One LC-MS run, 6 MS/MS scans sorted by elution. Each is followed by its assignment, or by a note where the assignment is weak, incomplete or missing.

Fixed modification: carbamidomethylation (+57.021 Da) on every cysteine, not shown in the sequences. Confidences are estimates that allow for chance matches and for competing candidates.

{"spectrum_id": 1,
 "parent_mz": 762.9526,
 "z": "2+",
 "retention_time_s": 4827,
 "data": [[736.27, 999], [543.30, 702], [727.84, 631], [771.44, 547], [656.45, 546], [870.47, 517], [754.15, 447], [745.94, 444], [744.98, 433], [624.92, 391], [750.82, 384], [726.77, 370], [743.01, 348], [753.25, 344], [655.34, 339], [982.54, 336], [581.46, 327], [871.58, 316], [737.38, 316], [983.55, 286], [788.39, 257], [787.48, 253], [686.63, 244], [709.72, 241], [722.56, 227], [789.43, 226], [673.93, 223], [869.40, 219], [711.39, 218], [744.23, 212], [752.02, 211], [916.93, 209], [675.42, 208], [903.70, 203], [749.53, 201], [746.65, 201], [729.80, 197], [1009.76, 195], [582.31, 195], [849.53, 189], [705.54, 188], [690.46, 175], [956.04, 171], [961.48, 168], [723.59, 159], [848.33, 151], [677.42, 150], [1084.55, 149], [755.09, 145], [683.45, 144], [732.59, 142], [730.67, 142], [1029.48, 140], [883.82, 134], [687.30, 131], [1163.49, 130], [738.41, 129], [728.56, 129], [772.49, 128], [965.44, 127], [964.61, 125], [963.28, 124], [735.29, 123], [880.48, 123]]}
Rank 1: VIDITLVDLPGITR
Posterior probability: 90%
Theoretical neutral mass: 1523.8923 Da; Bond coverage: 6 of 13; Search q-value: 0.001; Specificity: one end was not made by the enzyme
Assigned peaks: 543.30 y(5), 771.44 y(7), 656.45 y(6), 870.47 y(8), 754.15 precursor-H2O++, 655.34 b(6), 982.54 b(9), 871.58 y(8) M+1, 983.55 y(9), 869.40 b(8), 1084.55 y(10), 772.49 y(7) M+1, 964.61 b(9)-H2O

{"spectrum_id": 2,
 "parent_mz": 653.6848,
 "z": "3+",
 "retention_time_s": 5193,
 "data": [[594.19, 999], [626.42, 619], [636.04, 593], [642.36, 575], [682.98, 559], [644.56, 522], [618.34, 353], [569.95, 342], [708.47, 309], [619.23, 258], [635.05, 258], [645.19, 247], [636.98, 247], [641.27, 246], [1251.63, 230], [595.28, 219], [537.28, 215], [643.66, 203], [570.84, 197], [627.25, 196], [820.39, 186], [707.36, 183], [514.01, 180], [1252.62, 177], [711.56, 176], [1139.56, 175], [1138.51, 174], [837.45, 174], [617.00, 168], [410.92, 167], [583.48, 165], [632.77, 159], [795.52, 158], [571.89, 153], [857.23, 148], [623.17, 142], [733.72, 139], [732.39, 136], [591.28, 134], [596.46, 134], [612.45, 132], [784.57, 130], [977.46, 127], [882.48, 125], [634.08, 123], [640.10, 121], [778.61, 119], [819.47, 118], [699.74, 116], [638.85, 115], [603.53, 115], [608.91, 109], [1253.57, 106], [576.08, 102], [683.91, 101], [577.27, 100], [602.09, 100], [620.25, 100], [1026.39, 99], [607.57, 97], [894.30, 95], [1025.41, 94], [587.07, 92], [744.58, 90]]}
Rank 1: IDGVEALNNVLLIGM[Oxidation]TNR via the M+1 peak
Posterior probability: 90%
Theoretical neutral mass: 1957.0303 Da; Bond coverage: 6 of 17; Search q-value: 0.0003
Assigned peaks: 594.19 y(5), 626.42 b(12)++, 682.98 b(13)++, 569.95 b(11)++, 1251.63 b(12), 595.28 y(5) M+1, 537.28 y(4), 820.39 y(7), 707.36 y(6), 1252.62 b(12) M+1, 711.56 b(14)++, 1138.51 b(11), 837.45 y(15)++, 410.92 y(7)++, 1025.41 b(10)

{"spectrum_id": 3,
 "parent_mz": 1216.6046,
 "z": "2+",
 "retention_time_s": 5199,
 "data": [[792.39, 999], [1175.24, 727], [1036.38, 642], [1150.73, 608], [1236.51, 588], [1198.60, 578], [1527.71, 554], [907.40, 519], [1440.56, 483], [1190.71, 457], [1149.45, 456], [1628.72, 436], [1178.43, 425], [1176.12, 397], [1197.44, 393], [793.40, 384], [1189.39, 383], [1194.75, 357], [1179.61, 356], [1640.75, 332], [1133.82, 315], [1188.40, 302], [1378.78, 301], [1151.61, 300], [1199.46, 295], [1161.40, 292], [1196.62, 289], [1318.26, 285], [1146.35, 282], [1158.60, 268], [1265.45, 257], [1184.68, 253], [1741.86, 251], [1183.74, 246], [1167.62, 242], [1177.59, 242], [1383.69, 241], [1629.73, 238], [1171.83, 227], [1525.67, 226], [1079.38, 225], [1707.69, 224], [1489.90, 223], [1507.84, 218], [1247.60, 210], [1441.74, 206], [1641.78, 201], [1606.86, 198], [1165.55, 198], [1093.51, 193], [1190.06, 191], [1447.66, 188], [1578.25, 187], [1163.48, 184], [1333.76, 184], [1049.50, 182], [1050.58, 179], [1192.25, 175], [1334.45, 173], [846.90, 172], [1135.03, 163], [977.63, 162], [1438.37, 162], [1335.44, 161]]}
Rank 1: LFETSLLTSGFSLEDPNTFGTR
Posterior probability: 90%
Theoretical neutral mass: 2431.1907 Da; Bond coverage: 10 of 21; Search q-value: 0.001; Specificity: one end was not made by the enzyme
Assigned peaks: 792.39 y(7), 1036.38 y(9), 1236.51 y(11), 1527.71 y(14), 907.40 y(8), 1440.56 y(13), 1149.45 y(10), 1628.72 y(15), 793.40 y(7) M+1, 1640.75 b(15), 1196.62 b(11), 1741.86 y(16), 1383.69 y(12), 1629.73 y(15) M+1, 1525.67 b(14), 1441.74 y(13) M+1, 1641.78 b(15) M+1, 1049.50 b(10)

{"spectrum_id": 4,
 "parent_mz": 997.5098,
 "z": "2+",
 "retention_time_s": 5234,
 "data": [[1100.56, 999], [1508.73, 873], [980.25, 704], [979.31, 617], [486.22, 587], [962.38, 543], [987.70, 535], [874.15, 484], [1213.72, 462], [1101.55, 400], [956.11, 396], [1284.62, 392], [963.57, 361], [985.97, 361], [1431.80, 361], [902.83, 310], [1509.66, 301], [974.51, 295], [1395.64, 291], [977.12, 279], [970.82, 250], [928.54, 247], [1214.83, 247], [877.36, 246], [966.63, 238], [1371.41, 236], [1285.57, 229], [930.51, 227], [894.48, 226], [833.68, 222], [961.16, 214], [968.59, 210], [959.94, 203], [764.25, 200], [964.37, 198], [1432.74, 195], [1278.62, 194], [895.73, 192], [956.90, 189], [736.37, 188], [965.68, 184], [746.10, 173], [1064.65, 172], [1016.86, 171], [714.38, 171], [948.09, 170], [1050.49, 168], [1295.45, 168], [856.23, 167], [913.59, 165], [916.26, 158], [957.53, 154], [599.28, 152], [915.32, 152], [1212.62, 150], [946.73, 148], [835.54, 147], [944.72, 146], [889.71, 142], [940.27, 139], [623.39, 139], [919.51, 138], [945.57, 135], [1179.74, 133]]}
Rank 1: GYN[Deamidated]NIFAIGDITDIPEIK
Posterior probability: 50%
Close rivals: GYNN[Deamidated]IFAIGDITDIPEIK (45%)
Same sequence; the site is what is uncertain.
Assigned peaks under the best match: 1100.56 y(10), 1508.73 b(14), 486.22 y(4), 1213.72 y(11), 1101.55 y(10) M+1, 1284.62 y(12), 1431.80 y(13), 1509.66 b(14) M+1, 1395.64 b(13), 928.54 y(8), 1214.83 y(11) M+1, 877.36 b(8)-NH3, 1285.57 y(12) M+1, 894.48 b(8), 764.25 b(7)-NH3, 1432.74 y(13) M+1, 714.38 y(6), 599.28 y(5)

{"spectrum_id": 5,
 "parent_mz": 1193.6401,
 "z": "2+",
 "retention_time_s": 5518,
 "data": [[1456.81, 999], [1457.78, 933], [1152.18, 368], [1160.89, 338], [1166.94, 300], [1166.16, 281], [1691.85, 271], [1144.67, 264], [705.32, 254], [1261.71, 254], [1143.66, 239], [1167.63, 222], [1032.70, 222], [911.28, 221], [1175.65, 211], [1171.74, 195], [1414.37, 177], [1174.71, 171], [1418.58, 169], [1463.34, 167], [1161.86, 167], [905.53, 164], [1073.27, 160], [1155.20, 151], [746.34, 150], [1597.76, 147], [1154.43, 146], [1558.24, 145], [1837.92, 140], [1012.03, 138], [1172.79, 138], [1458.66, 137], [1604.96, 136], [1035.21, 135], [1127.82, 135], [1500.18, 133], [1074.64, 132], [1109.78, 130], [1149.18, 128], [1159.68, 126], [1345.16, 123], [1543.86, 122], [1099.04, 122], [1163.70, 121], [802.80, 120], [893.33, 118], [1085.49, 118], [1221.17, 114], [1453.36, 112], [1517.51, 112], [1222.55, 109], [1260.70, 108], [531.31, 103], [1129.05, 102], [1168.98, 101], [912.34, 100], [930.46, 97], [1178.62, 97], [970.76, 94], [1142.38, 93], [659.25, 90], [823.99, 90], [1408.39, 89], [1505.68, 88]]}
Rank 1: ELGFTFSFPVNQLSISSGTLIK via the M+1 peak
Posterior probability: 60%
Close rivals: ELGFTFSFPVN[Deamidated]QLSISSGTLIK (20%); ELGFTFSFPVNQ[Deamidated]LSISSGTLIK (5%)
Either deamidation, or the instrument picked a heavier isotope.
Assigned peaks under the best match: 1456.81 y(14), 1457.78 y(14) M+1, 705.32 y(7), 911.28 b(8)-H2O, 905.53 y(9), 1837.92 y(17) or b(17)-NH3, 1222.55 b(11)-NH3, 1260.70 y(12), 531.31 y(5), 912.34 b(8)-H2O M+1

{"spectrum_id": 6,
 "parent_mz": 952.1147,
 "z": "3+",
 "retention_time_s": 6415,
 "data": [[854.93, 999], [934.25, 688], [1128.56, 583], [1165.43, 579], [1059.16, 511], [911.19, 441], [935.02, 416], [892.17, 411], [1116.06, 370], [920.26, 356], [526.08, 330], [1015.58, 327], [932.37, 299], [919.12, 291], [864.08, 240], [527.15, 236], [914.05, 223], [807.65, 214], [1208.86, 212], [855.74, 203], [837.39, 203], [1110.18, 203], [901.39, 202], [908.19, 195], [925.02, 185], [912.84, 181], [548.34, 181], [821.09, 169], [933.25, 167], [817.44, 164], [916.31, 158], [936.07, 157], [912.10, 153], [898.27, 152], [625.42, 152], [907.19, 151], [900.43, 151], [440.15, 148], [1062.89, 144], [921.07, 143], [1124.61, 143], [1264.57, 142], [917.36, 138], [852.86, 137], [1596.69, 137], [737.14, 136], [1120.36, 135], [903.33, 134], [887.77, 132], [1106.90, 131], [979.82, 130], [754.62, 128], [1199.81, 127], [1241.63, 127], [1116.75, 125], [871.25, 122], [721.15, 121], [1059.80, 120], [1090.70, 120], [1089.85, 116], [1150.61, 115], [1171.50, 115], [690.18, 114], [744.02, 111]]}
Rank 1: ATN[Deamidated]GDTFLGGEDFDATLLNYLVSEYK
Posterior probability: 75%
Close rivals: none of these (25%)
Assigned peaks: 854.93 b(17)-H2O++, 1128.56 y(9), 1165.43 b(22)++, 1059.16 b(20)++, 920.26 b(18)++, 526.08 y(4), 1015.58 y(8), 864.08 b(17)++, 807.65 b(16)++, 1208.86 b(23)++, 901.39 y(7), 625.42 y(5), 1241.63 y(10), 690.18 b(7)-H2O

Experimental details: Proteolysis: trypsin. Fragmentation used: CID. Expect fragment mass errors of up to 0.5 m/z.